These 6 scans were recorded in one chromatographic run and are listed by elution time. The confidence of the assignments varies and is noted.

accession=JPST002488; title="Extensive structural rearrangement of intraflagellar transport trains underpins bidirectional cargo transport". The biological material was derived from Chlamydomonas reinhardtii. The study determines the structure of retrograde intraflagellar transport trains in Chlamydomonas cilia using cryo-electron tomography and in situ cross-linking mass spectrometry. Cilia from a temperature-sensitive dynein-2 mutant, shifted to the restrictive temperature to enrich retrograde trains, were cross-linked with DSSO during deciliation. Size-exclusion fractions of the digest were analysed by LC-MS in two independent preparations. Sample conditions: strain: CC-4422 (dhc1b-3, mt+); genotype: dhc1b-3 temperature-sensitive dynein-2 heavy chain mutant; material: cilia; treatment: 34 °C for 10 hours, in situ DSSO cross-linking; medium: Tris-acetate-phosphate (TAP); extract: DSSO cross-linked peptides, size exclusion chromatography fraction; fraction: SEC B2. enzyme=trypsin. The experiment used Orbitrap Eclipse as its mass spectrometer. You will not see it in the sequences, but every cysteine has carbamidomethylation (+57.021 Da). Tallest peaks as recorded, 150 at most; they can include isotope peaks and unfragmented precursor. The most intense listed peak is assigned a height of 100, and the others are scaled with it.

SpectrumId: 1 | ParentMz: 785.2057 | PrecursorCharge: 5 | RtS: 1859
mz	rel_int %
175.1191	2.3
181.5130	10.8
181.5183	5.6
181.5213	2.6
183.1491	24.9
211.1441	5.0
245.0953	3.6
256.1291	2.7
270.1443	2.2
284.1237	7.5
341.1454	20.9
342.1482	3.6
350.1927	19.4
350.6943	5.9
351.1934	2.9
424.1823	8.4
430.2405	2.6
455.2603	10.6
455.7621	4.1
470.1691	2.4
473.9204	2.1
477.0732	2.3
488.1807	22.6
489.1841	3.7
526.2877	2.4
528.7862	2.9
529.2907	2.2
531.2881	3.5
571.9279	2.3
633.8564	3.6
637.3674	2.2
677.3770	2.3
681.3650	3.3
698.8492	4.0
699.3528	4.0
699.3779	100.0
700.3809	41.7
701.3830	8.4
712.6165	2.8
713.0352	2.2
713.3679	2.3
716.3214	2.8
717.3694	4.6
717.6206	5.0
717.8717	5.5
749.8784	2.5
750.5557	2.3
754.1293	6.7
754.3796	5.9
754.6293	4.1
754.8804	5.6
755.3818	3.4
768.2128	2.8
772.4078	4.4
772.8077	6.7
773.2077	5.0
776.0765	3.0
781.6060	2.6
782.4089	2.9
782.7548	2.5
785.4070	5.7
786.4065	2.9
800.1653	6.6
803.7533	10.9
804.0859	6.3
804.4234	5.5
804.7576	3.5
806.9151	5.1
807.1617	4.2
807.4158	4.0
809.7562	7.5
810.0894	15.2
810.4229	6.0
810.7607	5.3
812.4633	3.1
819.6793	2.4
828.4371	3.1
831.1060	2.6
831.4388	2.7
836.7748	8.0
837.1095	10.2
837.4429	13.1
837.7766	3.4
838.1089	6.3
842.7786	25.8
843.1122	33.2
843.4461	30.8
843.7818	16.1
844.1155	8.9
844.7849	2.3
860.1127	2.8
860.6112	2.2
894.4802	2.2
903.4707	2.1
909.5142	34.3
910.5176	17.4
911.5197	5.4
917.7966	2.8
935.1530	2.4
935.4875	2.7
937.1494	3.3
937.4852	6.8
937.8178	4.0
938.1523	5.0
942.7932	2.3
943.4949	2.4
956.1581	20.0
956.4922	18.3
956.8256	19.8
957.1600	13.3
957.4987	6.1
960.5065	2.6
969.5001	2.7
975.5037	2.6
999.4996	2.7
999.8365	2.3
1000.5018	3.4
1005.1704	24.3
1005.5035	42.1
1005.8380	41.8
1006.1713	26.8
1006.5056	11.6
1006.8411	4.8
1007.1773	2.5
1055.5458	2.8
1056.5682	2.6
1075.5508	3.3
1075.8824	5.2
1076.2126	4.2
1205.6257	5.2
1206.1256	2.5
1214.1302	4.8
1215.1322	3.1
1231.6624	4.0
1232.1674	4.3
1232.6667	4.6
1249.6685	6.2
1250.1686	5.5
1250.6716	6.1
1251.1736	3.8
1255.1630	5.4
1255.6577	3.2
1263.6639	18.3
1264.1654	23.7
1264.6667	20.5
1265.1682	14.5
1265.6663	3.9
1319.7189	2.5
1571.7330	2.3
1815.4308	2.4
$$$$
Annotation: [(175.1191, "y1"), (183.1491, "PI-CO internal"), (211.1441, "PI internal"), (245.0953, "M(+15.99)P internal"), (256.1291, "PSA internal"), (270.1443, "PAT internal"), (284.1237, "PGE internal"), (341.1454, "PGEG internal"), (342.1482, "PGEG internal 13C"), (350.1927, "y7^2"), (350.6943, "y7^2 13C"), (351.1934, "y7^2 13C2"), (430.2405, "y4"), (455.2603, "y9^2"), (455.7621, "y9^2 13C"), (488.1807, "PGEGM(+15.99) internal"), (489.1841, "PGEGM(+15.99) internal 13C"), (526.2877, "PISDI internal"), (528.7862, "b9^2"), (529.2907, "b9^2 13C"), (531.2881, "y5"), (633.8564, "b11^2"), (677.3770, "b12^2"), (681.3650, "y7-H2O"), (698.8492, "y14^2"), (699.3528, "y14^2 13C"), (699.3779, "y7"), (700.3809, "y7 13C"), (701.3830, "y7 13C2"), (716.3214, "b6"), (772.4078, "precursor-CH4SO^5"), (776.0765, "b21^3"), (781.6060, "precursor-H2O^5"), (809.7562, "b22^3"), (810.0894, "b22^3 13C"), (810.4229, "b22^3 13C2"), (810.7607, "b22^3 13C3"), (812.4633, "y8"), (842.7786, "b23^3"), (843.1122, "b23^3 13C"), (843.4461, "b23^3 13C2"), (843.7818, "b23^3 13C3"), (909.5142, "y9"), (910.5176, "y9 13C"), (911.5197, "y9 13C2"), (937.1494, "b26^3"), (937.4852, "b26^3 13C"), (937.8178, "b26^3 13C2"), (938.1523, "b26^3 13C3"), (956.1581, "b27^3"), (956.4922, "b27^3 13C"), (956.8256, "b27^3 13C2"), (957.1600, "b27^3 13C3"), (1005.1704, "b28^3"), (1005.5035, "b28^3 13C"), (1005.8380, "b28^3 13C2"), (1006.1713, "b28^3 13C3"), (1056.5682, "b9"), (1205.6257, "b22-NH3^2"), (1206.1256, "b22-NH3^2 13C"), (1214.1302, "b22^2"), (1249.6685, "b11-NH3"), (1250.6716, "b11-NH3 13C"), (1263.6639, "b23^2"), (1264.1654, "b23^2 13C"), (1264.6667, "b23^2 13C2"), (1265.1682, "b23^2 13C3")]
Best match: TLDDRDLKVPISDIM(+15.99)RPGSSLTVPGEGM(+15.99)PLPATPSAR
How sure: 0.75
Alternative assignments: TLDDRDLKVPISDIM(+15.99)RPGSSLTVP(+15.99)GEGMPLPATPSAR [0.15]
Positional isomers that this scan does not fully resolve.

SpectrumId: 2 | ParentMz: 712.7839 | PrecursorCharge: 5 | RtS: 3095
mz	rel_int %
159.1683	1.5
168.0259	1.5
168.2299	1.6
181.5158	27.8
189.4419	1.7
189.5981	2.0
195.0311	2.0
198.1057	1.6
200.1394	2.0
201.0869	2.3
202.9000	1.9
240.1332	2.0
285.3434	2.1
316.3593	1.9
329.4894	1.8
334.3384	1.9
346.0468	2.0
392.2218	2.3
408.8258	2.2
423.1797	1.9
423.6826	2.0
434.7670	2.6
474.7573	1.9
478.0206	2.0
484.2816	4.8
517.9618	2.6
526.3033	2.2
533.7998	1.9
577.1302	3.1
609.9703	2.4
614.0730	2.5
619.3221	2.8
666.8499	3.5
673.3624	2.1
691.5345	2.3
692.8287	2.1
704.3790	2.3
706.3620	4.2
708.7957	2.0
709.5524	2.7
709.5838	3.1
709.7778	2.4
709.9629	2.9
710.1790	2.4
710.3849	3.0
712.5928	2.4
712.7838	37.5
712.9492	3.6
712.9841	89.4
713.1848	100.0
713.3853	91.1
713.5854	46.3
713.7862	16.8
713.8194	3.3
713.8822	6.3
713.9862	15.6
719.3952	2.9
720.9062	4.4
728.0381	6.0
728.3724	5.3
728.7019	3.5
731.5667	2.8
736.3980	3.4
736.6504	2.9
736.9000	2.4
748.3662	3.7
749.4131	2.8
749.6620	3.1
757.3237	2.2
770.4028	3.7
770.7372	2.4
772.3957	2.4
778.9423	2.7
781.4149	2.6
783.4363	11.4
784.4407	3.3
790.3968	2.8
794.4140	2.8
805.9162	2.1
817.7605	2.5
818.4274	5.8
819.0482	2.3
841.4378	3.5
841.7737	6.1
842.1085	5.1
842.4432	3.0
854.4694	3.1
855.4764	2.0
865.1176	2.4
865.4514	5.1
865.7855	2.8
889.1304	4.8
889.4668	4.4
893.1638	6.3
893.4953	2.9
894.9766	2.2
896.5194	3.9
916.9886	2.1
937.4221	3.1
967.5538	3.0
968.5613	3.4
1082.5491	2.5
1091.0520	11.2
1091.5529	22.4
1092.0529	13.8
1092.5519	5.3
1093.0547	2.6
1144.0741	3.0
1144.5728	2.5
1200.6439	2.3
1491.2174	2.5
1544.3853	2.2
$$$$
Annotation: [(392.2218, "b7^2"), (484.2816, "b9^2"), (619.3221, "y5"), (712.7838, "precursor^5"), (712.9841, "precursor^5 13C"), (713.1848, "precursor^5 13C2"), (713.3853, "precursor^5 13C3"), (748.3662, "y6"), (770.4028, "y20^3"), (770.7372, "y20^3 13C"), (783.4363, "b7"), (784.4407, "b7 13C"), (805.9162, "y13^2"), (817.7605, "y22^3"), (841.4378, "y23^3"), (841.7737, "y23^3 13C"), (842.1085, "y23^3 13C2"), (842.4432, "y23^3 13C3"), (865.1176, "y24^3"), (865.4514, "y24^3 13C"), (865.7855, "y24^3 13C2"), (896.5194, "b8"), (967.5538, "b9"), (968.5613, "b9 13C"), (1091.0520, "y19^2"), (1091.5529, "y19^2 13C"), (1092.0529, "y19^2 13C2"), (1092.5519, "y19^2 13C3")]
Best match: IGREVLDLAAAAAKPGVTTDELDRIVHEAMIER
How sure: 0.90

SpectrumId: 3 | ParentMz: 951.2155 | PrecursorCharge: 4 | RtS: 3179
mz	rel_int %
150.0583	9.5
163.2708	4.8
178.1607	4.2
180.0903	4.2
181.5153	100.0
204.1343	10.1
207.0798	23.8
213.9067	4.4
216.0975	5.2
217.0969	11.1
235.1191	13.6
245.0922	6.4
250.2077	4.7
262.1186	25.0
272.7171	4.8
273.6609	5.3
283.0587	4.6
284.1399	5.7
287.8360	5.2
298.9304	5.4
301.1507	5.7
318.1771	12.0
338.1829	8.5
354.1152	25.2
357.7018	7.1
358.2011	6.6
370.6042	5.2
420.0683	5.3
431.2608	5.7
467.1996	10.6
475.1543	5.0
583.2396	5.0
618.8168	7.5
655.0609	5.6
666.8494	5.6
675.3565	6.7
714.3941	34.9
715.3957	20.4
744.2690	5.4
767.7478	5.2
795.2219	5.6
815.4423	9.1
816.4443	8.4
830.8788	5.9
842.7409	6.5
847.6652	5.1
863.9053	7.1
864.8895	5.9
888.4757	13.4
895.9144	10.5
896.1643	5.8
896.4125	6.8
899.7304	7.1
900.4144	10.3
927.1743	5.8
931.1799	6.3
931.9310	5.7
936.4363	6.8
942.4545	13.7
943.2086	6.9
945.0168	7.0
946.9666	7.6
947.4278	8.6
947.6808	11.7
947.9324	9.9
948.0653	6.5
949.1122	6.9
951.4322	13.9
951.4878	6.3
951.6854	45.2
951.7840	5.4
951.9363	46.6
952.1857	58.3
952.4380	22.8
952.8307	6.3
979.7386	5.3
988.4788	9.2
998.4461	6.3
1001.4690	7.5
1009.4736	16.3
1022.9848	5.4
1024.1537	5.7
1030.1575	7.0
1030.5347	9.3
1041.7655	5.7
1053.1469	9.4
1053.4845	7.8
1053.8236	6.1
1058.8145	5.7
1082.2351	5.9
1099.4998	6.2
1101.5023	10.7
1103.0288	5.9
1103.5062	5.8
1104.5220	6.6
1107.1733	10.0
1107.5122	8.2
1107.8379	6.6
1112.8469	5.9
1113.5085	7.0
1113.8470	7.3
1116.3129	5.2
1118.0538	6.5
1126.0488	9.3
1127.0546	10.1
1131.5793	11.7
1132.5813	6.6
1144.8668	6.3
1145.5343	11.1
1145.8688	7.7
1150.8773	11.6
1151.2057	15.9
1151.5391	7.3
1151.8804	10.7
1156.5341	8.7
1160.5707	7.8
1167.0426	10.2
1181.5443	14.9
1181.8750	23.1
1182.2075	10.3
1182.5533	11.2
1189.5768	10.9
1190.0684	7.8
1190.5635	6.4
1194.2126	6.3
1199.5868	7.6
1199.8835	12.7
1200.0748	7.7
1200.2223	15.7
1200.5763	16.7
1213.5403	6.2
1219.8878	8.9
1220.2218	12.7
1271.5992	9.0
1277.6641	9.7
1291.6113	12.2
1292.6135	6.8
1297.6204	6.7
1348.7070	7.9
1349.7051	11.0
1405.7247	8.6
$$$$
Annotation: [(204.1343, "y2"), (301.1507, "y3-NH3"), (318.1771, "y3"), (338.1829, "b3"), (357.7018, "y6^2"), (358.2011, "y6^2 13C"), (431.2608, "y4"), (714.3941, "y6"), (715.3957, "y6 13C"), (815.4423, "y7"), (816.4443, "y7 13C"), (946.9666, "precursor-NH3^4"), (988.4788, "b21^2"), (1030.5347, "y9"), (1126.0488, "b23^2"), (1131.5793, "y10"), (1132.5813, "y10 13C"), (1199.5868, "b24^2"), (1277.6641, "b13"), (1291.6113, "y11"), (1292.6135, "y11 13C"), (1348.7070, "b14"), (1349.7051, "b14 13C"), (1405.7247, "b15")]
Best match: LSHLGPGVLSMANAGPNTNGSQFFLCTSQTPWLNGK
How sure: 0.90

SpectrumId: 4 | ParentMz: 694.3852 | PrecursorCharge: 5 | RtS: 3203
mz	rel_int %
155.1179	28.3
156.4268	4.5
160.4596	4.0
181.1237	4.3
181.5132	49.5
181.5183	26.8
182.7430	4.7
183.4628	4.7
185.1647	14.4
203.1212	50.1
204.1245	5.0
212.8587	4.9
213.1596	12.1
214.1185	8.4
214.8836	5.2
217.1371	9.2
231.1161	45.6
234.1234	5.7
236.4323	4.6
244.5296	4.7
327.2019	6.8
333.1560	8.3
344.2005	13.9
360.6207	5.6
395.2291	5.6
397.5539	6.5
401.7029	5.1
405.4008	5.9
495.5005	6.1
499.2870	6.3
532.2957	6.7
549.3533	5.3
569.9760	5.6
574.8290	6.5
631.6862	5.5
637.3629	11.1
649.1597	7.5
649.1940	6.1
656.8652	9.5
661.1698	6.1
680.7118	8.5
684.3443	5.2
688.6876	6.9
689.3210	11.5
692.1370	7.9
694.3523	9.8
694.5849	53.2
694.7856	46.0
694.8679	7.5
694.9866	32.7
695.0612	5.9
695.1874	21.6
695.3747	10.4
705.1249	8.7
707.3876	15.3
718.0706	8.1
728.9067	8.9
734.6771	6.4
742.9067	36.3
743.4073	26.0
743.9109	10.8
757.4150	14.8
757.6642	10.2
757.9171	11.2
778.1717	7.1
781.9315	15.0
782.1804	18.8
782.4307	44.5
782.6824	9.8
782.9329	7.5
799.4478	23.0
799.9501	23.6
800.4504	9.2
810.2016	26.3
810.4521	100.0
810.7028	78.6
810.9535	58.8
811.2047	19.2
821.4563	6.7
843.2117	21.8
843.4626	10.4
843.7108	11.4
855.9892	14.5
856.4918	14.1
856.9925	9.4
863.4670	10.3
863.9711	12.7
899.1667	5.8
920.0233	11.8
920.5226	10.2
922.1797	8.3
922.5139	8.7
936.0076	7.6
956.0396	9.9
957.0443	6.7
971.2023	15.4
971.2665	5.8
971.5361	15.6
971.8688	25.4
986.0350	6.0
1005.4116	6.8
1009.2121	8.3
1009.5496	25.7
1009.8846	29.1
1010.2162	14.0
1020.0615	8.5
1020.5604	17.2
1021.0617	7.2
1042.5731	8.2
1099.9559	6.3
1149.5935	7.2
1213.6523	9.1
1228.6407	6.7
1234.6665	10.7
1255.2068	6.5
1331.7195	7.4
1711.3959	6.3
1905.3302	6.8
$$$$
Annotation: [(203.1212, "a2"), (204.1245, "a2 13C"), (231.1161, "b2"), (327.2019, "IVN internal"), (333.1560, "NFA internal"), (344.2005, "b3"), (637.3629, "y17^3"), (656.8652, "y11^2"), (707.3876, "y12^2"), (718.0706, "y19^3"), (742.9067, "y13^2"), (743.4073, "y13^2 13C"), (743.9109, "y13^2 13C2"), (799.4478, "y14^2"), (799.9501, "y14^2 13C"), (800.4504, "y14^2 13C2"), (855.9892, "y15^2"), (856.4918, "y15^2 13C"), (856.9925, "y15^2 13C2"), (920.0233, "y16^2"), (920.5226, "y16^2 13C"), (922.1797, "y25^3"), (922.5139, "y25^3 13C"), (936.0076, "b17^2"), (971.2023, "y26^3"), (971.5361, "y26^3 13C"), (971.8688, "y26^3 13C2"), (1009.2121, "y27^3"), (1009.5496, "y27^3 13C"), (1009.8846, "y27^3 13C2"), (1010.2162, "y27^3 13C3"), (1020.0615, "y18^2"), (1020.5604, "y18^2 13C"), (1021.0617, "y18^2 13C2"), (1213.6523, "y10")]
Best match: VMIVNFAVKEQGLEAQLLATVVKNERPDLDK
How sure: 0.99

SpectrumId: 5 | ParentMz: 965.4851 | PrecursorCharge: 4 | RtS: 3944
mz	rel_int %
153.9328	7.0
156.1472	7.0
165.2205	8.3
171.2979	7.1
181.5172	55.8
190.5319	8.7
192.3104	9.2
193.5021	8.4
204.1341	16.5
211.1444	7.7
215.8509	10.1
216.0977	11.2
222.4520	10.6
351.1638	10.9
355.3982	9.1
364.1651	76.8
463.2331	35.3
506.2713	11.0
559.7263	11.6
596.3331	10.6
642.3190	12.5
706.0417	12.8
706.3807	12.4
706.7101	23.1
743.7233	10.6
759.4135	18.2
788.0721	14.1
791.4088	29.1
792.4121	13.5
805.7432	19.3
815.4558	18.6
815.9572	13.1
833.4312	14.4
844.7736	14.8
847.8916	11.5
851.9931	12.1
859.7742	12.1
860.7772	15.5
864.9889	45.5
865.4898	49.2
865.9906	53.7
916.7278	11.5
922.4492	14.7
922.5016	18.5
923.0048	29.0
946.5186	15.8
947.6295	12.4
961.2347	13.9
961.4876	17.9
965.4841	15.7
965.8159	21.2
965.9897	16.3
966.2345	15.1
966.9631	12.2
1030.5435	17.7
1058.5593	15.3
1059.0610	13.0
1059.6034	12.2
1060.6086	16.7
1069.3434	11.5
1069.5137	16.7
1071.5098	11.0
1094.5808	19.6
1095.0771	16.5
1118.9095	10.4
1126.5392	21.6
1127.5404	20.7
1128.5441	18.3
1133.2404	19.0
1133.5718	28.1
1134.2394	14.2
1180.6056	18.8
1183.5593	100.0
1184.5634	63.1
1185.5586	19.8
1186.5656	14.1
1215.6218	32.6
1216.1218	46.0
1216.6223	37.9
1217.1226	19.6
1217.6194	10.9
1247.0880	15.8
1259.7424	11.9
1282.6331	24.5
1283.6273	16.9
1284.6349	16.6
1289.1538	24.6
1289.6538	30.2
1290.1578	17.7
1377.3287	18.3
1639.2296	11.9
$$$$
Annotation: [(204.1341, "y2"), (216.0977, "TN internal"), (364.1651, "y3"), (463.2331, "y4"), (506.2713, "b4"), (706.0417, "b19^3"), (706.3807, "b19^3 13C"), (706.7101, "b19^3 13C2"), (791.4088, "y7"), (792.4121, "y7 13C"), (815.4558, "b14^2"), (815.9572, "b14^2 13C"), (833.4312, "b7"), (859.7742, "b24^3"), (864.9889, "b15^2"), (865.4898, "b15^2 13C"), (865.9906, "b15^2 13C2"), (922.4492, "y8"), (922.5016, "b16^2"), (923.0048, "b16^2 13C"), (946.5186, "b8"), (961.2347, "precursor-NH3^4"), (961.4876, "precursor-NH3^4 13C"), (965.4841, "precursor^4"), (1058.5593, "b19^2"), (1059.0610, "b19^2 13C"), (1059.6034, "b9"), (1069.5137, "y9"), (1126.5392, "y10"), (1127.5404, "y10 13C"), (1128.5441, "y10 13C2"), (1183.5593, "y11"), (1184.5634, "y11 13C"), (1185.5586, "y11 13C2"), (1186.5656, "y11 13C3"), (1215.6218, "b23^2"), (1216.1218, "b23^2 13C"), (1216.6223, "b23^2 13C2"), (1217.1226, "b23^2 13C3"), (1282.6331, "y12"), (1283.6273, "y12 13C"), (1284.6349, "y12 13C2"), (1289.1538, "b24^2"), (1289.6538, "b24^2 13C"), (1290.1578, "b24^2 13C2")]
Best match: VSRYPVMLLAKEELVDTNGAGDAFVGGFMSQLVCGK
How sure: 0.99

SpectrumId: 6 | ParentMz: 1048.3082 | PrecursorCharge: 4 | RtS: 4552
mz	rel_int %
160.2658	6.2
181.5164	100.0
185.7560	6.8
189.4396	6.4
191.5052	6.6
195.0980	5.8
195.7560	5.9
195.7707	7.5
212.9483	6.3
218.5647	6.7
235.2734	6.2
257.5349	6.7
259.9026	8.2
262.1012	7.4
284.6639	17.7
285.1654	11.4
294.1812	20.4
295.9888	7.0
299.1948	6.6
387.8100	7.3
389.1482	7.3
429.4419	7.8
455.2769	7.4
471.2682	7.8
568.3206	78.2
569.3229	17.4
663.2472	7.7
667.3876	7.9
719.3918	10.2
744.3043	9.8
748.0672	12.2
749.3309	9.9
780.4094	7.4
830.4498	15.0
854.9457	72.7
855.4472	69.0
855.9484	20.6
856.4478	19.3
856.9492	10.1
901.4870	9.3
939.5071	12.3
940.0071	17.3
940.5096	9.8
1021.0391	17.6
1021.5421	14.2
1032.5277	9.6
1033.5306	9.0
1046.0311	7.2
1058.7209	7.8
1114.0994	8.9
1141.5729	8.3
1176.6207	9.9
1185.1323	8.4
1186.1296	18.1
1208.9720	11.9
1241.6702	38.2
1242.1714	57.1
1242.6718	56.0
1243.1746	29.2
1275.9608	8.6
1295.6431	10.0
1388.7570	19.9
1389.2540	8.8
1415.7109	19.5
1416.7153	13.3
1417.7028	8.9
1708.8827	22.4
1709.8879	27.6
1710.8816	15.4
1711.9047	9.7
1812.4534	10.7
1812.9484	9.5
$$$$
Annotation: [(284.6639, "y6^2"), (285.1654, "y3-H2O"), (294.1812, "PPV internal"), (471.2682, "y5"), (568.3206, "y6"), (569.3229, "y6 13C"), (667.3876, "y7"), (830.4498, "y8"), (854.9457, "y17^2"), (855.4472, "y17^2 13C"), (855.9484, "y17^2 13C2"), (856.4478, "y17^2 13C3"), (901.4870, "y9"), (939.5071, "b17^2"), (940.0071, "b17^2 13C"), (940.5096, "b17^2 13C2"), (1021.0391, "b18^2"), (1021.5421, "b18^2 13C"), (1032.5277, "y10"), (1033.5306, "y10 13C"), (1176.6207, "b21-NH3^2"), (1185.1323, "b21^2"), (1241.6702, "b22^2"), (1242.1714, "b22^2 13C"), (1242.6718, "b22^2 13C2"), (1243.1746, "b22^2 13C3"), (1415.7109, "y14"), (1416.7153, "y14 13C"), (1708.8827, "y17"), (1709.8879, "y17 13C"), (1710.8816, "y17 13C2")]
Best match: NANERPELEQIKTAVLAYLSQLPPVPSAQMAYVPPAAGR
How sure: 0.90